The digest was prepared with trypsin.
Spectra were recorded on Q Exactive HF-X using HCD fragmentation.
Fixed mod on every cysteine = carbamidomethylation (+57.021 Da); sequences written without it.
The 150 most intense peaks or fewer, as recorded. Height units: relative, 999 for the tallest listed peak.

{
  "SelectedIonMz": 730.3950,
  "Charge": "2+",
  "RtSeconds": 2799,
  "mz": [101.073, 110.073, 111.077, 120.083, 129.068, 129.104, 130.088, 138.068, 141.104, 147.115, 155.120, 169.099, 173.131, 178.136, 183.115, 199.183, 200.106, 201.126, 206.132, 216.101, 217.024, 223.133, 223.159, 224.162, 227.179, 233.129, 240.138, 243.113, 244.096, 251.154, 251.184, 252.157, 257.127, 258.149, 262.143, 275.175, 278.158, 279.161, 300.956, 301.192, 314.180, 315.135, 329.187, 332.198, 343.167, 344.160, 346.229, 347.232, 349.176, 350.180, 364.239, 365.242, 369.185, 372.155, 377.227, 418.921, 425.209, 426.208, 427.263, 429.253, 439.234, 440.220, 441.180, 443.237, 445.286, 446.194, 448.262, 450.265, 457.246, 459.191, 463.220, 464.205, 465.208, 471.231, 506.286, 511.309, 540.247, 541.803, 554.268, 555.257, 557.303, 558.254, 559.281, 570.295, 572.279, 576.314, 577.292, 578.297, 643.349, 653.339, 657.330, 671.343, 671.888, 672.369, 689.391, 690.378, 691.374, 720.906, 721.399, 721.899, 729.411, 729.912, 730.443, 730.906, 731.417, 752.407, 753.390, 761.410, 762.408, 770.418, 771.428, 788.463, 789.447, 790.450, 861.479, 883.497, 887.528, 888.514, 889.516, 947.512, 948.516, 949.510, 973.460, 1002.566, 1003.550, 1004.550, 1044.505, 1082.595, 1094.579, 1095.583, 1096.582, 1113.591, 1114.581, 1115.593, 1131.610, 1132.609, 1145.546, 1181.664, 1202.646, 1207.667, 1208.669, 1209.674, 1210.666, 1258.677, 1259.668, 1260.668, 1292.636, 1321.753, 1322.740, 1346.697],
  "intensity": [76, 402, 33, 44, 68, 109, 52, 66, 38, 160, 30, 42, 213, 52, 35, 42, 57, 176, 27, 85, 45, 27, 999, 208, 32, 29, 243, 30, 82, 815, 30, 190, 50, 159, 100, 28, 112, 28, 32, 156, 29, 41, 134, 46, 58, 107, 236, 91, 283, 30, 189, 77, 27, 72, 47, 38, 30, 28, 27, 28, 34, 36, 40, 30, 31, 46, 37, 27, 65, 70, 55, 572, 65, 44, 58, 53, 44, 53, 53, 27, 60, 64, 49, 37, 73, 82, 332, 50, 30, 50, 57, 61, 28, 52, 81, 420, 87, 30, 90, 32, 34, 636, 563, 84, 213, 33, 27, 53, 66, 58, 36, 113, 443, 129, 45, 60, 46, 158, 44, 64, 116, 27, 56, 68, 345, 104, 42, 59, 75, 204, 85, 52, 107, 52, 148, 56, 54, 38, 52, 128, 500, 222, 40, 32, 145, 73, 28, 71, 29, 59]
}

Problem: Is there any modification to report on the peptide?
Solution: Yes; deamidation on N11.

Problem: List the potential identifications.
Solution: {"LSGAQDVVLLN[Deamidated]SDK": "99%"}

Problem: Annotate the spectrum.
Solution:
y4 464.205
y7 789.447
y6 690.378
y9 1003.550
y5 577.292
y3 349.176
b3-H2O 240.138
a2 173.131
b2 201.126
y1 147.115
b3 258.149
y8 888.514
a4 301.192
y10 1131.610
y12 1259.668
b4 329.187
y7 M+1 790.450
y1-H2O 129.104
int SGAQ 344.160
y10-NH3 1114.581
y9 M+1 1004.550
y2 262.143
prec-H2O++ 721.399
int SGA 216.101
int QD 244.096
imm. Q 101.073
b11-NH3 1094.579
b6 572.279
y12 M+1 1260.668
int GAQD 372.155
int GA 129.068
b5 457.246
y4 M+1 465.208
b7 671.343
b9 883.497
y10-H2O++ 557.303
y13 1346.697
int QDV 343.167
b8 770.418
int AQ 200.106
y10 M+1 1132.609
b6-H2O 554.268
y1-NH3 130.088
y10-NH3 M+1 1115.593
y11 1202.646
y6-H2O 672.369
y10-H2O 1113.591
b7-H2O 653.339
int GAQ 257.127
y5 M+1 578.297
y5-H2O 559.281
y4-H2O 446.194
y8 M+1 889.516
int LL-CO 199.183
int AQD 315.135
b8 M+1 771.428
b5-NH3 440.220
b2-H2O 183.115
b5-H2O 439.234
b8-H2O 752.407
prec-H2O++ M+1 721.899
int LL 227.179
y3 M+1 350.180
a7 643.349
a5 429.253
b8-NH3 753.390
int DVVL 427.263

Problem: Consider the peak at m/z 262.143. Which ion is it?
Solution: The peak at m/z 262.143 comes from y2, that is, the last 2 residues (DK), charge 1+.

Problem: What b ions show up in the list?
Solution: b2, b3, b4, b5, b6, b7, b8 and b9.